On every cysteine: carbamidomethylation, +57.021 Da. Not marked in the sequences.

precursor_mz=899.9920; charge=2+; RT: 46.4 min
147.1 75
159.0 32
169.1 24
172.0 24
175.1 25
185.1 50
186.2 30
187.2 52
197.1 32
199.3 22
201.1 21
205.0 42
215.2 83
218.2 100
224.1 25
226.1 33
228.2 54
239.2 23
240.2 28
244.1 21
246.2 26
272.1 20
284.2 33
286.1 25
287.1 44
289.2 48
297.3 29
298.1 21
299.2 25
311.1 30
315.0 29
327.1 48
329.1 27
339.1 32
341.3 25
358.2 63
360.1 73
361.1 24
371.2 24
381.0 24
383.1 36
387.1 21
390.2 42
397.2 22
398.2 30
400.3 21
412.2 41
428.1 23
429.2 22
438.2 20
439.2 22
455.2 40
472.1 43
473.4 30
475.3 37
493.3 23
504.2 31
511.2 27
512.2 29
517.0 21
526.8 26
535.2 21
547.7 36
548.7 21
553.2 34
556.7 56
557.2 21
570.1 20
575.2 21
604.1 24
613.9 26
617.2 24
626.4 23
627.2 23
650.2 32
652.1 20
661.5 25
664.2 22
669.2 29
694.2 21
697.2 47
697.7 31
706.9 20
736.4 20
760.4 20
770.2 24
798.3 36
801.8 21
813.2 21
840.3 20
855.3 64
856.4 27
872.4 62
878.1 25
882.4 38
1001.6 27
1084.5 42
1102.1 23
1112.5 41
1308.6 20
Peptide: [+43.0058]-TGRNPQTGKEITIAAAK 65%
Ions assigned:
  147.1 y1
  218.2 y2
  289.2 y3
  360.1 y4
  473.4 y5
  1001.6 y10
  358.2 b3
  472.1 b4
  697.2 b6
  798.3 b7
  855.3 b8
  1112.5 b10
  201.1 y2-NH3
  272.1 y3-NH3
  341.3 b3-NH3
  1308.6 b12-H2O
  455.2 b4-NH3 or y5-H2O
  361.1 y4 M+1
  856.4 b8 M+1

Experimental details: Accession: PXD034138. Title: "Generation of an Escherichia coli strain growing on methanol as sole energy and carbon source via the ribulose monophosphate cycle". Species: Escherichia coli. Experimental condition: material: cells. Proteolysis: trypsin. Instrument used: Orbitrap Fusion Lumos. Fragment m/z values are accurate only to about 0.5.